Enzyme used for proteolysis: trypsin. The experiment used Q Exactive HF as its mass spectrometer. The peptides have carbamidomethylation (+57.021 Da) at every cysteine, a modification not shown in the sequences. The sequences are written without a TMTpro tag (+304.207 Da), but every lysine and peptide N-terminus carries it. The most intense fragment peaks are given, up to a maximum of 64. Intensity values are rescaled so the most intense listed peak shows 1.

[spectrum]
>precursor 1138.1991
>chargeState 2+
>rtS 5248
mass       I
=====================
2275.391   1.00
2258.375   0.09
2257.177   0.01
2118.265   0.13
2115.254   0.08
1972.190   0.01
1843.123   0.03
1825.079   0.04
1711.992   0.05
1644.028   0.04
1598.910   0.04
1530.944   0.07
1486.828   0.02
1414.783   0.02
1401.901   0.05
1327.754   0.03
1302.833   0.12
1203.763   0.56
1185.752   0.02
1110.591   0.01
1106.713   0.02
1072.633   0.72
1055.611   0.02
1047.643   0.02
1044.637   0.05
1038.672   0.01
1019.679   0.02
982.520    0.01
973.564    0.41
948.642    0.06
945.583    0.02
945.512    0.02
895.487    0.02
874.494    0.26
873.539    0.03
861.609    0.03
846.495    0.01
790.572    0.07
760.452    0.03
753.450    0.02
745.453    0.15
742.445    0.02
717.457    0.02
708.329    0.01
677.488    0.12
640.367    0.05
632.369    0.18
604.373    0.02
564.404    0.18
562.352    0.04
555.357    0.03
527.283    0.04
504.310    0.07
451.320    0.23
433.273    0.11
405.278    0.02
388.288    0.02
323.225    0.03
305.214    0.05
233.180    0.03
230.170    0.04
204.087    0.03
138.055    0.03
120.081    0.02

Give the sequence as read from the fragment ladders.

Neutral mass 2274.384 Da (precursor m/z 1138.1991, 2+).

For the y series, read from the C-terminus and start from water plus a proton (19.018):
y1 451.320: +432.302 = K(+304.21)
y2 564.404: +113.084 = L/I
y3 677.488: +113.084 = L/I
y4 790.572: +113.084 = L/I
y5 861.609: +71.037 = A
y6 948.642: +87.033 = S
y7 1019.679: +71.037 = A
y8 1106.713: +87.034 = S
y9 1203.763: +97.050 = P
y10 1302.833: +99.070 = V
y11 1401.901: +99.068 = V
y12 1530.944: +129.043 = E
y13 1644.028: +113.084 = L/I
y15 1843.123: +199.095 = a mass that would fit A + Q
Delta mass, final y ion to intact peptide (MH+): 432.27 = Q with the terminal +304.21

Reading the b ions from the N-terminus, with a proton (1.007) as the start:
b1 433.273: +432.266 = Q with the terminal +304.21
b2 504.310: +71.037 = A
b3 632.369: +128.059 = Q
b4 745.453: +113.084 = L/I
b5 874.494: +129.041 = E
b6 973.564: +99.070 = V
b7 1072.633: +99.069 = V
b? 1327.754: +255.121 = a stretch that the mass alone does not identify
b? 1414.783: +87.029 = S
b? 1598.910: +184.127 = a mass that would fit A + L/I
b? 1711.992: +113.082 = L/I
b? 1825.079: +113.087 = L/I
How far from the last b ion to MH+ minus water? 432.30 = K(+304.21)

Match: QAQIEVVPSASALIIK, calculated mass 2274.381 Da. Note that the steps do not separate L from I.

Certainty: high, 99%
Ion assignments: 2275.39 p+; 1072.63 b7+; 1203.76 y9+; 973.56 b6+; 874.49 b5+; 451.32 y1+; 564.40 y2+; 632.37 b3+; 745.45 b4+; 1302.83 y10+; 677.49 y3+; 433.27 b1+; 504.31 b2+; 1530.94 y12+; 790.57 y4+; 948.64 y6+; 1044.64 a7+; 1401.90 y11+; 305.21 intact tag; 1711.99 b14+; 1598.91 b13+; 527.28 internal PSASAL; 1644.03 y13+; 1825.08 b15+; 861.61 y5+; 1843.12 y15+; 1327.75 b10+; 1055.61 b7-NH3+; 717.46 a4+; 1185.75 y9-H2O+; 1019.68 y7+; 1106.71 y8+; 604.37 a3+; 405.28 a1+; 1414.78 b11+; 846.50 a5+